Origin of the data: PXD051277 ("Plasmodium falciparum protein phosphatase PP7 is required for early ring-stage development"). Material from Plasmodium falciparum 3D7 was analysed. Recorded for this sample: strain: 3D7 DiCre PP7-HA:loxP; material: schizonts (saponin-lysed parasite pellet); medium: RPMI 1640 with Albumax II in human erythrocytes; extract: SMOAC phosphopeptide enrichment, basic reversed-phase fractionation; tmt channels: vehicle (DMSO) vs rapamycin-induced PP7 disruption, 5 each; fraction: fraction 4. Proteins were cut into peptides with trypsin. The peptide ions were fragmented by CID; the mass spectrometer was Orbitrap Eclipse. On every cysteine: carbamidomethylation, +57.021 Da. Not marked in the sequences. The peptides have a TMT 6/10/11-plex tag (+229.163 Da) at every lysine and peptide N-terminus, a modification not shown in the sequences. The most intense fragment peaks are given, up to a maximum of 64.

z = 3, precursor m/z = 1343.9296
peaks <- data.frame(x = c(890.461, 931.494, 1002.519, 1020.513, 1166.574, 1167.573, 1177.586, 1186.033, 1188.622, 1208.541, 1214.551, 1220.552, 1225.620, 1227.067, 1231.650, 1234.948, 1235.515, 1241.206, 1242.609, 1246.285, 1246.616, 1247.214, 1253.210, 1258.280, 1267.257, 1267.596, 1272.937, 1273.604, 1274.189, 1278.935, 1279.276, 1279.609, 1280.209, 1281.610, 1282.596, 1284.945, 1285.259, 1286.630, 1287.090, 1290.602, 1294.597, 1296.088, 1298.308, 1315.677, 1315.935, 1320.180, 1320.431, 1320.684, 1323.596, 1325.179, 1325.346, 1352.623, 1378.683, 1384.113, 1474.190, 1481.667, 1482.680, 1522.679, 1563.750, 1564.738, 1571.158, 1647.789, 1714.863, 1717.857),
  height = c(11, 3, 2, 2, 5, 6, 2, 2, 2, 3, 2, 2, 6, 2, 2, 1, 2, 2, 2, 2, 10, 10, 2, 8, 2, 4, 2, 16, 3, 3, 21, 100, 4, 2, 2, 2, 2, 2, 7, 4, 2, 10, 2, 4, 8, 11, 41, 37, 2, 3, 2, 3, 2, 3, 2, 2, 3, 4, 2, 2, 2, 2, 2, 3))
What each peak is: 890.46 y5 | 1166.57 y7 +FE | 1281.61 y8 +D | 1352.62 y9 +A | 1481.67 y10 +E | 931.49 b6 | 1563.75 b12 | 1002.52 b14-H3PO4^2 | 1290.60 b18-H3PO4^2 | 1167.57 y7 M+1 | 1482.68 y10 M+1
Match: ETTEIQGEIM(+15.99)GET(+79.97)KS(+79.97)S(+79.97)IEADFEPQECK
Match probability: 0.60
Other candidates: ET(+79.97)TEIQGEIM(+15.99)GETKS(+79.97)S(+79.97)IEADFEPQECK (0.05); ETT(+79.97)EIQGEIM(+15.99)GETKS(+79.97)S(+79.97)IEADFEPQECK (0.05)
The doubt is over which residue is modified.
Measured neutral mass: 4028.767 Da